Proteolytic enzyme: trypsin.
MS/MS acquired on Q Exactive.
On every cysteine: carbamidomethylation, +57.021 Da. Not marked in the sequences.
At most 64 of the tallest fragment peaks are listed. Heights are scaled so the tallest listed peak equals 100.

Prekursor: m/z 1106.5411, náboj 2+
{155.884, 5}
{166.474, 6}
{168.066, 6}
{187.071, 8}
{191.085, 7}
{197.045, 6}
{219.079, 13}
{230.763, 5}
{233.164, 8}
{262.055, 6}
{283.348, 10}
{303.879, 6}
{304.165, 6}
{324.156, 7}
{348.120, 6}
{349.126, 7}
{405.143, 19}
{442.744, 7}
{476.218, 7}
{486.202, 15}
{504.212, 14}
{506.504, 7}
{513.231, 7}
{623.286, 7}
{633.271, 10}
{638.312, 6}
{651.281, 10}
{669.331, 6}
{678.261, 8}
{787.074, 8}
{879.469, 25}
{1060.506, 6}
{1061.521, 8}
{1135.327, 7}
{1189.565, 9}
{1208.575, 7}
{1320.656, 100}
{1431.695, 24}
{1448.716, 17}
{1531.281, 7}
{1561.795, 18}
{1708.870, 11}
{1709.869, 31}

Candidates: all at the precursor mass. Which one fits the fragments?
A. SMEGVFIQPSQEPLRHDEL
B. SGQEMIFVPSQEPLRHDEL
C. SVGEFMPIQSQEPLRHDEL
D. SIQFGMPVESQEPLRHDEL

A, peptide SMEGVFIQPSQEPLRHDEL.

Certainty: very high
What each peak is: int. EG (187.07), a2 (191.09), b2 (219.08), int. GVF (304.17), b3 (348.12), b4 (405.14), a5 (476.22), b5-H2O (486.20), b5 (504.21), y4 (513.23), a6 (623.29), b6-H2O (633.27), b6 (651.28), y5 (669.33), y7 (879.47), y11 (1320.66), y12-NH3 (1431.70), y12 (1448.72), y13 (1561.80), y14 (1708.87)